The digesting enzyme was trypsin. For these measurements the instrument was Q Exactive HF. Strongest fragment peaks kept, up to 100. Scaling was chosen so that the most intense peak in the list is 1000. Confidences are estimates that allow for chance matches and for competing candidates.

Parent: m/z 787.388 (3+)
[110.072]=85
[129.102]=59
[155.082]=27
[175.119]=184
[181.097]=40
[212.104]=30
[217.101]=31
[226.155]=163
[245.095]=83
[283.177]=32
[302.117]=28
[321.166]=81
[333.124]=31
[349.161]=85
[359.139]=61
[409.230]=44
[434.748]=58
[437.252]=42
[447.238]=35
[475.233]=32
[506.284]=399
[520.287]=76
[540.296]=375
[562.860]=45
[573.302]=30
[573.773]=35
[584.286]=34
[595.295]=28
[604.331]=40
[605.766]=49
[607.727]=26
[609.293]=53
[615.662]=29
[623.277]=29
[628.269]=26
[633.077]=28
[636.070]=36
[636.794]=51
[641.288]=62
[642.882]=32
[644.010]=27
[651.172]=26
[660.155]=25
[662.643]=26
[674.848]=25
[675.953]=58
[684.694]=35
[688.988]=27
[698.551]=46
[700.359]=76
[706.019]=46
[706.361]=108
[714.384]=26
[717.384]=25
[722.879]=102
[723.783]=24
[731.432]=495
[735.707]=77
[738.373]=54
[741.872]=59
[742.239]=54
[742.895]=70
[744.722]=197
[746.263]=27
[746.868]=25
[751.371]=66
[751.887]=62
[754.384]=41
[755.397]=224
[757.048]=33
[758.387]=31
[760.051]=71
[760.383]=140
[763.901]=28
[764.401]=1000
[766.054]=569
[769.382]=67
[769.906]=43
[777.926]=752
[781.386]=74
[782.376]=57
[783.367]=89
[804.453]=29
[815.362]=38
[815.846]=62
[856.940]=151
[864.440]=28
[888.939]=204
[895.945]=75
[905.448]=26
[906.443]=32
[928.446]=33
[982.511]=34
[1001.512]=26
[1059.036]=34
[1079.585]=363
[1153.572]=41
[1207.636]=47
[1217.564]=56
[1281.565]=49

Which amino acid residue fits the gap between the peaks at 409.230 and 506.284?
The spacing of 97.054 matches proline (P), whose residue mass is 97.053.

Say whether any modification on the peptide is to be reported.
Yes, it is modified: oxidation on M1 and oxidation on M13.

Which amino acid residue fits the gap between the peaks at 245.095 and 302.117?
A difference of 57.022 is observed; it matches glycine (G), residue mass 57.021.

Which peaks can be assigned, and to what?
p-CH4SO+++ 766.054 | y6 731.432 | y4 506.284 | y10++ 540.296 | y10 1079.585 | y19++ 888.939 | y1 175.119 | y19-CH4SO++ 856.940 | y14++ 706.361 | internal PGGH 349.161 | imm(H) 110.072 | b2 245.095 | b6-CH4SO 520.287 | p-H2O+++ 781.386 | b15++ 641.288 | b4 359.139 | y7++ 434.748 | b15-CH4SO 1217.564 | y24+++ 738.373 | b14++ 605.766 | b15 1281.565 | y12 1207.636 | y3 409.230 | internal PGGPK 437.252 | y12++ 604.331 | b2-CH4SO 181.097 | b19++ 815.362 | b6 584.286 | internal GPK 283.177 | b11++ 475.233 | internal GM[+15.9949]GA 333.124 | a2 217.101 | internal PGG 212.104 | b3 302.117 | y21++ 1001.512

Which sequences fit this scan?
1. M[+15.9949]PGGPKPGGGPGM[+15.9949]GAPGGHPKPPHR: near certain, 99%